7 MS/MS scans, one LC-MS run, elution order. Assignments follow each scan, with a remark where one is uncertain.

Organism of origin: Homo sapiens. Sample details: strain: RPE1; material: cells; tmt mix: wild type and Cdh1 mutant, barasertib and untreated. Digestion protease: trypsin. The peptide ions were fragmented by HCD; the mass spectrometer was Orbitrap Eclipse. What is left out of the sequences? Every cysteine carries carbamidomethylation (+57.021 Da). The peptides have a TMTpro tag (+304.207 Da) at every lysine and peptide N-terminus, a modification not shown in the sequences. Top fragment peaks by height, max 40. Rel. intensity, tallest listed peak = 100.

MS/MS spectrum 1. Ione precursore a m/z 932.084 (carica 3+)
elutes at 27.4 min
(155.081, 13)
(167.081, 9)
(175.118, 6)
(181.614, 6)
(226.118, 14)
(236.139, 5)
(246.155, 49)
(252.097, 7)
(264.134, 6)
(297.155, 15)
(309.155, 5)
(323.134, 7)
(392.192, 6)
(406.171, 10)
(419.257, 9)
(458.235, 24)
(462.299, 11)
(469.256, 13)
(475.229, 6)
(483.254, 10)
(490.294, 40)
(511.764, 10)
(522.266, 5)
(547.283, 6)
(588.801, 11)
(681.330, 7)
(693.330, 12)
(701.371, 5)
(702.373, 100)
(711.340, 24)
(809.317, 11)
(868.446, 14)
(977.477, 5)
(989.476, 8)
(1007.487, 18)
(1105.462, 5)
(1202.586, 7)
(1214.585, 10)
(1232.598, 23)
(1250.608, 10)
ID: GGAPDPS[Phospho]PGATATPGAPAQPSS[Phospho]PDAR [75%] or GGAPDPS[Phospho]PGATATPGAPAQPS[Phospho]SPDAR [15%]
Localization is not certain.
Peaks accounted for for the leading candidate: b5 702.373, y2 246.155, b3 490.294, y7-H3PO4 711.340, y4 458.235, y13-H3PO4 1232.598, y10-H3PO4 1007.487, int PAQ 297.155, int QP 226.118, b7-H3PO4 868.446, int PG 155.081, a3 462.299, y7 809.317, b2 419.257, y1 175.118, y5-H3PO4 2+ 264.134, int PGAPAQ 522.266, y10 1105.462

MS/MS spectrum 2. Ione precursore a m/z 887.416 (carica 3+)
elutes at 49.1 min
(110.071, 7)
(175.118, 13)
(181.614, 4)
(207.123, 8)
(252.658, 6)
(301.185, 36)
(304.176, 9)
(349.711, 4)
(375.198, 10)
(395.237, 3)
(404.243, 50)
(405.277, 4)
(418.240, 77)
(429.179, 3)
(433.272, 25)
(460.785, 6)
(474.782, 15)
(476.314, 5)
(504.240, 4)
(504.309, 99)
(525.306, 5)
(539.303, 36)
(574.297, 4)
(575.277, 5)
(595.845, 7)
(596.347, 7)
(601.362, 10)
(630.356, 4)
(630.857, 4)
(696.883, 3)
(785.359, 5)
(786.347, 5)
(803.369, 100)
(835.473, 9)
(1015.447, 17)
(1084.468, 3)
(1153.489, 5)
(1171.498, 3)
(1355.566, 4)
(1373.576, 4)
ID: QAPPHIELSNSS[Phospho]PDPMAEAER [70%] or QAPPHIELS[Phospho]NSSPDPMAEAER [20%] or QAPPHIELSNS[Phospho]SPDPMAEAER [10%]
Localization is not certain.
Peaks accounted for for the leading candidate: y7 803.369, b2 504.309, b5 2+ 418.240, b7 2+ 539.303, b1 433.272, y9 1015.447, b6 2+ 474.782, y1 175.118, y3 375.198, b3 601.362, b5 835.473, b8 2+ M+1 596.347, imm(H) 110.071, b8 2+ 595.845, a2 476.314, y7-H2O 785.359, y5 575.277, y7-NH3 786.347, int PPHIE 574.297, b9-H2O 2+ M+1 630.857, y4 504.240, b9-H2O 2+ 630.356, a1 405.277, int PMAE 429.179, y10-H3PO4 1084.468, y11-H3PO4 1171.498

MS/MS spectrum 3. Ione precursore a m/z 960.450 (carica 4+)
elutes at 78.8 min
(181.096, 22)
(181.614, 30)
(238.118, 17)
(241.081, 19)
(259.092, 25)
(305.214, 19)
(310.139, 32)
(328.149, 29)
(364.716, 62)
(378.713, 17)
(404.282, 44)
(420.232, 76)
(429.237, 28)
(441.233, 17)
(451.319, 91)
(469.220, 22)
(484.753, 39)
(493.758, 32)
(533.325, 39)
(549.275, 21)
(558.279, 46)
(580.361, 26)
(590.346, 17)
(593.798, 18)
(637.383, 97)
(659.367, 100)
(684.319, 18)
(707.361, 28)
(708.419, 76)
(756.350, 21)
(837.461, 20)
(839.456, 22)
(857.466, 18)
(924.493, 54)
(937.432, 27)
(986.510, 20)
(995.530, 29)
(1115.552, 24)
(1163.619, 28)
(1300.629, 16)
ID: VEGS[Phospho]PTEEANLPTELQDNSLS[Phospho]PAASEAGEK [70%] or VEGS[Phospho]PTEEANLPTELQDNS[Phospho]LSPAASEAGEK [20%] or VEGS[Phospho]PTEEANLPT[Phospho]ELQDNSLSPAASEAGEK [10%]
Localization is not certain.
Peaks accounted for for the leading candidate: b4-H3PO4 659.367, y3 637.383, y1 451.319, y4 708.419, y6 924.493, b1 404.282, b2 533.325, int PTE-H2O 310.139, y7 995.530, int PTE 328.149, y9 1163.619, b6-H2O 937.432, y2 580.361, int EE 259.092, b8-H3PO4 1115.552, y5 837.461, b7-H3PO4 986.510, int EE-H2O 241.081, tag ion 305.214, b6-H3PO4 857.466, int PTELQD 684.319, int LPTE 441.233, b3 590.346, b10-H3PO4 1300.629

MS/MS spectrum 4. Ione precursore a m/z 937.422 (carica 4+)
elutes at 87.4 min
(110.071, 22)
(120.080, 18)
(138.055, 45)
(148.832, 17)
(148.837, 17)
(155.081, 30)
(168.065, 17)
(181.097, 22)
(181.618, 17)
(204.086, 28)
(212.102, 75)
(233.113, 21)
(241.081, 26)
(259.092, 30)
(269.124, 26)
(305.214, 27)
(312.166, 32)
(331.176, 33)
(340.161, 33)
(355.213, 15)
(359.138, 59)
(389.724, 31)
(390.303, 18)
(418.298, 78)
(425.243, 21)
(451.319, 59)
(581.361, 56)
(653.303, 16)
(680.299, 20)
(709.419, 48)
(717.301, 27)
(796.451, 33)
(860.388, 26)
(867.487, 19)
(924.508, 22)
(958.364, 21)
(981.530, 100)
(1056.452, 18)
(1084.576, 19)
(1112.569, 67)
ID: LYQSAGGMPGGM[Oxidation]PGGFPGGGAPPSGGASS[Phospho]GPTIEEVD [25%] or LYQSAGGMPGGM[Oxidation]PGGFPGGGAPPSGGAS[Phospho]SGPTIEEVD [25%] or LYQSAGGMPGGM[Oxidation]PGGFPGGGAPPS[Phospho]GGASSGPTIEEVD [20%] or LYQSAGGMPGGM[Oxidation]PGGFPGGGAPPSGGASSGPT[Phospho]IEEVD [15%]
Localization is not certain.
Peaks accounted for for the leading candidate: b7 981.530, b1 418.298, int PGG 212.102, b8 1112.569, int PGGM[Oxidation] 359.138, b2 581.361, b3 709.419, int PGGGA 340.161, b4 796.451, tag ion 305.214, int PGGG 269.124, b6 924.508, y2 233.113, a8 1084.576, b5 867.487, imm(F) 120.080, a1 390.303

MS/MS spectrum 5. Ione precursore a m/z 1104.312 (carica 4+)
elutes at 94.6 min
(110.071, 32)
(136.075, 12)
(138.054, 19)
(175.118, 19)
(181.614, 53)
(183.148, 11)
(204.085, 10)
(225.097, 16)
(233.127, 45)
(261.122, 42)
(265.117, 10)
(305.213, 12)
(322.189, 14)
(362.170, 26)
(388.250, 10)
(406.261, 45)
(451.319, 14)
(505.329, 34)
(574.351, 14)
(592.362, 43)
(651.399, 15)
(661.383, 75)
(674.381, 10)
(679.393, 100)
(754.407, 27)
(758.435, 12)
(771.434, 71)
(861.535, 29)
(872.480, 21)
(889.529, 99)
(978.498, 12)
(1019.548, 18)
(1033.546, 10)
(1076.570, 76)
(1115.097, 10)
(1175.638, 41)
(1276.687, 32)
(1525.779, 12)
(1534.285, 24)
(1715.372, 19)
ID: TVSSPIPYT[Phospho]PSPSSSRPISPGLSYASHTVGFTPPTSLTR [20%] or TVSSPIPYTPS[Phospho]PSSSRPISPGLSYASHTVGFTPPTSLTR [20%] or TVSSPIPYTPSPSSSRPIS[Phospho]PGLSYASHTVGFTPPTSLTR [15%] or TVSSPIPYTPSPSSSRPISPGLSYAS[Phospho]HTVGFTPPTSLTR [5%]
Localization is not certain.
Peaks accounted for for the leading candidate: b4 679.393, b6 889.529, y10 1076.570, b4-H2O 661.383, y7 771.434, int PY-CO 233.127, b1 406.261, b3 592.362, int PY 261.122, y11 1175.638, b2 505.329, y12 1276.687, imm(H) 110.071, a6 861.535, y7-NH3 754.407, y30-NH3 2+ 1534.285, y8 872.480, y1 175.118, y9 1019.548, int SH 225.097, a4 651.399, b3-H2O 574.351, b5-H2O 758.435, tag ion 305.213, imm(Y) 136.075, y6 674.381

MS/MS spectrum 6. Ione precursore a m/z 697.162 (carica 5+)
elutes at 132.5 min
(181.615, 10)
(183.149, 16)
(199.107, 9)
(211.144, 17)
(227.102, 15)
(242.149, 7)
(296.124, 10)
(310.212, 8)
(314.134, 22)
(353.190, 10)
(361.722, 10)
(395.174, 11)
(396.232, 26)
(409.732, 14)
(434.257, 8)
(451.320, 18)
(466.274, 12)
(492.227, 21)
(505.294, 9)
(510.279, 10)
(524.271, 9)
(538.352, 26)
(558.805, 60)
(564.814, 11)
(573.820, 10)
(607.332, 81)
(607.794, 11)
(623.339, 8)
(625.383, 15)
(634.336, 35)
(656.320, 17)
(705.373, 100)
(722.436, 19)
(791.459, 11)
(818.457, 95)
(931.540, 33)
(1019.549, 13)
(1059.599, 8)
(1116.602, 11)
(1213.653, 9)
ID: EAEALLQSMGLTPESPIVPPPMS[Phospho]PSSK [99%]
Elemental formula: C138[13C]14H252N31[15N]4O50PS2; Monoisotopic mass: 3480.7782 Da; Residues the ladder does not order: S8-V18, P20-S23
Peaks accounted for: b4 705.373, b5 818.457, y9-H3PO4 2+ 607.332, y8-H3PO4 2+ 558.805, b3 634.336, b6 931.540, y5-H3PO4 2+ 396.232, y2 538.352, int PES 314.134, y4 722.436, y1 451.320, y9 2+ 656.320, int PI 211.144, int PI-CO 183.149, int PE 227.102, y3 625.383, y7-H3PO4 1019.549, y8 2+ 607.794, y5-H3PO4 791.459, y8-H3PO4 1116.602, y7-H3PO4 2+ 510.279, int PES-H2O 296.124, y4 2+ 361.722, int PESPI 524.271, b2 505.294, int TP 199.107, y9-H3PO4 1213.653, int PESPIV 623.339, b1 434.257, b7 1059.599, int PIV 310.212, int LQ 242.149

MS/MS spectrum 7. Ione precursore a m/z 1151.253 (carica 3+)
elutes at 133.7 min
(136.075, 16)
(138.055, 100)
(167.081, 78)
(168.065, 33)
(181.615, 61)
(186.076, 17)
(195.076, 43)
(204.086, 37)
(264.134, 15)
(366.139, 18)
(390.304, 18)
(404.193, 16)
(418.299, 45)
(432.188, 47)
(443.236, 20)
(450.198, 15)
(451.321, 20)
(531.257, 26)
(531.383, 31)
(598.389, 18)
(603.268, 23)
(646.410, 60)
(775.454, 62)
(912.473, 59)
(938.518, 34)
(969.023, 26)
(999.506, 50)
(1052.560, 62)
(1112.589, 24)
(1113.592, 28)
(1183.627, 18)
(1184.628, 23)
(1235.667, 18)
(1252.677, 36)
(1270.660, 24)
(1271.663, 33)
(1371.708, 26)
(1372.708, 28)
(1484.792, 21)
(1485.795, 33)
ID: LLDEYNVTPS[Phospho]PPGTVLTSALSPVICGPNR [90%] or LLDEYNVTPSPPGT[Phospho]VLTSALSPVICGPNR [5%]
Localization is not certain.
Elemental formula: C143[13C]7H245N36[15N]2O50PS; Monoisotopic mass: 3450.7431 Da; Residues the ladder does not order: V7-T8, P9-V15, P22-I24, G26-R29
Peaks accounted for for the leading candidate: b6 1052.560, b4 775.454, b3 646.410, y8 912.473, y9 999.506, b1 418.299, b8 1252.677, b5 938.518, y14 M+1 1485.795, y12 M+1 1271.663, b2 531.383, y13 M+1 1372.708, y10 M+1 1113.592, y13 1371.708, y10 1112.589, y12 1270.660, y5 603.268, y11 M+1 1184.628, y14 1484.792, y4 443.236, y11 1183.627, a1 390.304, imm(Y) 136.075